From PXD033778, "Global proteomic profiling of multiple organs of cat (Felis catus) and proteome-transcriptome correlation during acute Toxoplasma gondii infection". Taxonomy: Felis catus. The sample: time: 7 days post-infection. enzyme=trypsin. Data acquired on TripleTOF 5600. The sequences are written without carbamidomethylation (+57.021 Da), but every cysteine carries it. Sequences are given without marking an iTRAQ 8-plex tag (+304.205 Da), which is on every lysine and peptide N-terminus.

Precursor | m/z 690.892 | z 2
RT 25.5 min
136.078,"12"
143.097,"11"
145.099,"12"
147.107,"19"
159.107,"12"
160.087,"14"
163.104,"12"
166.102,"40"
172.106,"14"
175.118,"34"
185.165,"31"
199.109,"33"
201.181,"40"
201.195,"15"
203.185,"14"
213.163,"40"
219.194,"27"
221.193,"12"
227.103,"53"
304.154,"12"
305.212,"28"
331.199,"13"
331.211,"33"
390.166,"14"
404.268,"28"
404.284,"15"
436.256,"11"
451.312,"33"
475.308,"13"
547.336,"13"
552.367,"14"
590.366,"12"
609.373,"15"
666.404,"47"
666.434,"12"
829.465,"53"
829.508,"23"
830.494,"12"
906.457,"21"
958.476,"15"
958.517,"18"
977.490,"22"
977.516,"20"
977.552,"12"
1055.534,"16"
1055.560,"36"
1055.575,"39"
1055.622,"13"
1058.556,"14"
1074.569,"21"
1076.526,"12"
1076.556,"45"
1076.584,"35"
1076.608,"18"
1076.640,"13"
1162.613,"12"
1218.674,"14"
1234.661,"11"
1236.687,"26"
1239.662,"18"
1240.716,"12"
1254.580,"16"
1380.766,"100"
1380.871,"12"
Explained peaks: 175.118 is y1, 331.211 is y3, 906.457 is y8, 977.516 is y9, 404.284 is b1, 136.078 is immonium Y, 305.212 is whole tag
Leading candidate: VAIYSPDGVR
Estimated probability: 90%
Modifications: only the fixed ones | Theoretical neutral mass: 1379.7716 Da | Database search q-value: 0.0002 | Source protein: Calcium uniporter protein (MCU, A0ABI7YJ58) | Residues: 124-133 | Order taken from the database: I3-D7, G8-V9